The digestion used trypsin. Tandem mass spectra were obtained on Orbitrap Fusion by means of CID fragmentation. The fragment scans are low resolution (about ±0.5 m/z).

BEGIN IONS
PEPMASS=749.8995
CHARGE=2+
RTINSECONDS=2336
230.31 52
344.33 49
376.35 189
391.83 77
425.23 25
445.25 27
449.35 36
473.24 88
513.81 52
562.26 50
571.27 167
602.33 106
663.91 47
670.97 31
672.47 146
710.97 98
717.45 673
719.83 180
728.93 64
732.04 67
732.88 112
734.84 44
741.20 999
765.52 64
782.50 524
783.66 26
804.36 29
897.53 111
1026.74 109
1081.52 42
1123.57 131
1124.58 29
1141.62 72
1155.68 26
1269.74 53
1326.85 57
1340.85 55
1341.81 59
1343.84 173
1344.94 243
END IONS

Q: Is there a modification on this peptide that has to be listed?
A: Yes, as follows: a TMT 6/10/11-plex tag on the N-terminus and a TMT 6/10/11-plex tag on K8.

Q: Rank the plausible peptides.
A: [TMT6plex]-NEEDSYRK[TMT6plex] (prob. 0.99)

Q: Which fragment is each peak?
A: 741.20 -> parent-H2O++, 717.45 -> b4, 782.50 -> y4, 376.35 -> y1, 1123.57 -> b7, 897.53 -> y5, 1026.74 -> y6, 602.33 -> b3, 473.24 -> b2, 391.83 -> y4++, 765.52 -> y4-NH3, 513.81 -> y6++, 562.26 -> b7++, 344.33 -> b1, 449.35 -> y5++, 1124.58 -> b7 isotope, 804.36 -> b5, 445.25 -> a2, 783.66 -> y4 isotope, 1155.68 -> y7